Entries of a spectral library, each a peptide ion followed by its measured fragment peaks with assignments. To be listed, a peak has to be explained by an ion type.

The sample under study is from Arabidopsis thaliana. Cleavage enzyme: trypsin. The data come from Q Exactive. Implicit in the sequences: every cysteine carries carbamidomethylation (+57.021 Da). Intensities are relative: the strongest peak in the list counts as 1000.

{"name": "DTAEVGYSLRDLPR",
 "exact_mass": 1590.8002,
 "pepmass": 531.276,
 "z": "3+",
 "peaks": [[385.251, 160, "y3"], [500.290, 25, "y4"], [510.281, 53, "y8^2+"], [538.799, 524, "y9^2+"], [579.322, 25, "y10-18^2+"], [588.334, 625, "y10^2+"], [639.361, 22, "y5-17"], [643.851, 108, "y11-18^2+"], [652.854, 631, "y11^2+"], [679.366, 37, "y12-18^2+"], [688.374, 1000, "y12^2+"], [738.896, 13, "y13^2+"], [752.444, 22, "y6-17"], [839.476, 89, "y7-17"], [1002.542, 28, "y8-17"], [1059.562, 117, "y9-17"], [1076.575, 15, "y9"], [1158.634, 28, "y10-17"]]}
Reliability: 0.99